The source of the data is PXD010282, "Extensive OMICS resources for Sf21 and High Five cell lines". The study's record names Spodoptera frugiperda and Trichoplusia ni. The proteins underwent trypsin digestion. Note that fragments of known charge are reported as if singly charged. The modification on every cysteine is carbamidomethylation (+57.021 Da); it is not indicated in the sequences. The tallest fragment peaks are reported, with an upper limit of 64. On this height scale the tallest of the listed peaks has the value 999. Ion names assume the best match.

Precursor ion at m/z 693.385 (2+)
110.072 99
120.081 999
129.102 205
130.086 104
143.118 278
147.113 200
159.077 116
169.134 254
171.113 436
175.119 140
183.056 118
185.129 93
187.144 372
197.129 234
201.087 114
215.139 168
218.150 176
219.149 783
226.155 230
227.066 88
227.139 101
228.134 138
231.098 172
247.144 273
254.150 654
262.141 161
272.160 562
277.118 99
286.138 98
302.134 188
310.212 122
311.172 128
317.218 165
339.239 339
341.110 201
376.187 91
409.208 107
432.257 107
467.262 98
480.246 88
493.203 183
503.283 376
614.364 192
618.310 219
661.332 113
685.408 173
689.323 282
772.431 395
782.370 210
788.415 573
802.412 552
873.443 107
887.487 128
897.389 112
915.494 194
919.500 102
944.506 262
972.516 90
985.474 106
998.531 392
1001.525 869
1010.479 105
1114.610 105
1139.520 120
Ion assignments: 1001.525 = y11, 254.150 = b3-H2O, 788.415 = y8, 272.160 = b3, 171.113 = b2, 503.283 = y5, 143.118 = a2, 944.506 = y10, 618.310 = y6, 129.102 = y1-H2O, 147.113 = y1, 218.150 = y2, 317.218 = y3, 228.134 = internal-IGG, 887.487 = y9, 1114.610 = y12, 130.086 = y1-NH3, 286.138 = internal-GID
Rank 1: LGTIGGVGIDGEVAK, firm
Formula: C60H104N16O21
Calculated mass: 1384.7562 Da
Share of listed intensity explained: 37%
Observed mass: 1384.755 Da
Peptide ends: one end was not made by the enzyme
Order not shown by the fragments: L1-G2, G8-I9, G11-E12